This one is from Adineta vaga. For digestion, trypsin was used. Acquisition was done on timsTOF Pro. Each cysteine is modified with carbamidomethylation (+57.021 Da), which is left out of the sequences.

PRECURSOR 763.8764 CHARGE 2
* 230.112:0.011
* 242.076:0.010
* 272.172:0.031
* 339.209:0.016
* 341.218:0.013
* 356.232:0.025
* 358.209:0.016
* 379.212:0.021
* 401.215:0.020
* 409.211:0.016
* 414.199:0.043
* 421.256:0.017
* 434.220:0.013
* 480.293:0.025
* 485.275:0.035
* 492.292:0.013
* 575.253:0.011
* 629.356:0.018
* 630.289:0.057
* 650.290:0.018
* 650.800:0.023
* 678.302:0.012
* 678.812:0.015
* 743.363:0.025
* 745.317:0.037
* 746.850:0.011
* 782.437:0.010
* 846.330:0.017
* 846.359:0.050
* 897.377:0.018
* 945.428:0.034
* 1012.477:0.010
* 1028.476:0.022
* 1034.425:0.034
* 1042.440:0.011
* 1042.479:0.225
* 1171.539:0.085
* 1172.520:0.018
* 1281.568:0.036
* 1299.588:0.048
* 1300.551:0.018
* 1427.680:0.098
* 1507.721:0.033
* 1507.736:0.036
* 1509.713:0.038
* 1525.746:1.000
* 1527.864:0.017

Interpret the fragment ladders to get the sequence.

Neutral mass 1525.738 Da (precursor m/z 763.8764, 2+).

y series | from C-terminus | start H2O + H+ (19.018):
y2 272.172: +253.154 = a gap (could be P + R, in either order)
y3 401.215: +129.043 = E
y5 630.289: +229.074 = a gap (could be D + N, in either order)
y6 745.317: +115.028 = D
y7 846.359: +101.042 = T
y8 945.428: +99.069 = V
y9 1042.479: +97.051 = P
y10 1171.539: +129.060 = E
y11 1299.588: +128.049 = Q
y12 1427.680: +128.092 = K
Last y ion to whole peptide (MH+): 99.07 = V

b-ion ladder, read starting at the N-terminus, from a single proton (1.007):
b 356.232: +355.225 = an unread stretch
b 485.275: +129.043 = E
b 782.437: +297.162 = an unread stretch

Putting the steps together: VKQEPVTD[229.074 Da]E[253.154 Da]. This is not a full sequence.

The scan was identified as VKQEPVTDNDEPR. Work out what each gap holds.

ND weighs 229.070, for the gap of 229.074.
PR weighs 253.154, for the gap of 253.154.
Whole peptide: calculated 1525.737 Da, measured 1525.738.

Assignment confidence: 99%
Assigned peaks: 272.172 y(2)+, 401.215 y(3)+, 630.289 y(5)+, 745.317 y(6)+, 846.359 y(7)+, 945.428 y(8)+, 1042.479 y(9)+, 1171.539 y(10)+, 1299.588 y(11)+, 650.290 y(11)++, 1427.680 y(12)+, 356.232 b(3)+, 485.275 b(4)+, 782.437 b(7)+, 1281.568 y(11)-H2O+, 339.209 b(3)-NH3+
Another precursor seems to contribute: AVAHLHHMDMAHR, 2+, precursor 763.37. Ions: 379.212 b(4)+, 492.292 b(5)+, 629.356 b(6)+, 1012.477 b(9)+